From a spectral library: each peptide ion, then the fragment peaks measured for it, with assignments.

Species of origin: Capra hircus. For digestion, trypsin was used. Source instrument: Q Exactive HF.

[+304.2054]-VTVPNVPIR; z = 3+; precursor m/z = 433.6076
112.087	4	imm(R-NH3)
125.071	4	?
139.087	4	?
141.093	8	?
141.103	8	?
143.104	7	?
145.100	13	?
147.109	18	?
149.117	3	?
153.108	45	?
156.114	3	?
158.092	6	y1-NH3
163.111	3	?
167.081	14	?
173.129	8	?
175.119	52	y1
183.149	26	int(PI-CO)
184.109	13	int(PN-CO)
186.124	6	int(NV-CO)
193.131	8	y3^2+
197.129	4	int(VP)
201.182	9	?
203.183	5	?
211.144	18	int(PI)
212.103	88	int(PN)
214.120	3	int(NV)
219.192	8	?
221.195	4	?
228.171	7	?
244.161	8	?
255.146	3	?
266.150	11	?
271.177	10	y2-NH3
283.177	4	?
288.204	10	y2
294.145	3	?
298.189	3	?
304.227	6	?
305.209	26	?
311.171	16	int(VPN)
325.223	4	?
339.700	5	y6-NH3^2+
348.214	6	y6^2+
367.245	3	y3-H2O
368.230	54	y3-NH3
376.283	14	a1
385.256	77	y3
403.279	5	?
404.278	86	b1
461.296	25	?
467.296	4	y4-NH3
477.334	6	a2
484.324	28	y4
486.316	7	?
487.315	100	b2-H2O
505.325	42	b2
576.399	5	a3
581.341	14	y5-NH3
586.385	7	b3-H2O
598.367	61	y5
604.395	7	b3
609.333	5	?
678.391	8	y6-NH3
695.420	99	y6
Confidence: near certain, 99%